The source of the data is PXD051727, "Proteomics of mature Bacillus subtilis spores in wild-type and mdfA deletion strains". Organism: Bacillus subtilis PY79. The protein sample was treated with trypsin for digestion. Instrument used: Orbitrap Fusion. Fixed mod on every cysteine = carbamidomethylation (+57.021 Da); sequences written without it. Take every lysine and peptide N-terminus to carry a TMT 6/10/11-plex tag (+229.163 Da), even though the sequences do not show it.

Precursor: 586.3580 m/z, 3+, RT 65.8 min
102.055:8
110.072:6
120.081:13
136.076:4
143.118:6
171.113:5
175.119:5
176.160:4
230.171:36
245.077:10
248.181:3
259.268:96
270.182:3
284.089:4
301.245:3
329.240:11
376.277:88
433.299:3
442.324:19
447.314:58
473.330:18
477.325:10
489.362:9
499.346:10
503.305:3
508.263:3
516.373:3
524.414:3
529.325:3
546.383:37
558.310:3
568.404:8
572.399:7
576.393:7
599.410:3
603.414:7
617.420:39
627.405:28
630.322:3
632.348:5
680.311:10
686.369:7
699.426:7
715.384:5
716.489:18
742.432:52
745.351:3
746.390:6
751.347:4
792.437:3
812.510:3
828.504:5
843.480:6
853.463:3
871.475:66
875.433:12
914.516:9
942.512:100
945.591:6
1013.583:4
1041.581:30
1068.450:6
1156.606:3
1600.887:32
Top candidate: VIGQDEAVVAVAK (very strong, 99%)
Mods: only the fixed ones
Molecular formula: C73[13C]8H139N17[15N]2O23
Monoisotopic mass: 1756.0500 Da
Share of listed intensity explained: 66%
Bonds covered: 12 of 12
Organism: Bacillus subtilis
Order not shown by the fragments: none
Fragment annotation: 376.277 [y1], 447.314 [y2], 546.383 [y3], 617.420 [y4], 716.489 [y5], 329.240 [b1], 442.324 [b2], 499.346 [b3], 627.405 [b4], 742.432 [b5], 871.475 [b6], 942.512 [b7], 1041.581 [b8], 599.410 [y4-H2O], 853.463 [b6-H2O], 301.245 [a1], 843.480 [a6], 914.516 [a7], 1013.583 [a8], 143.118 [int(IG-CO)], 171.113 [int(IG)], 245.077 [int(DE)], 270.182 [int(AVV)], 102.055 [immonium E], 230.171 [cleaved tag]
Another precursor seems to contribute: GAAEQILEDAKR (3+, m/z 587.01): 175.119 [y1], 558.310 [b4], 603.414 [y3], 686.369 [b5], 1156.606 [b9]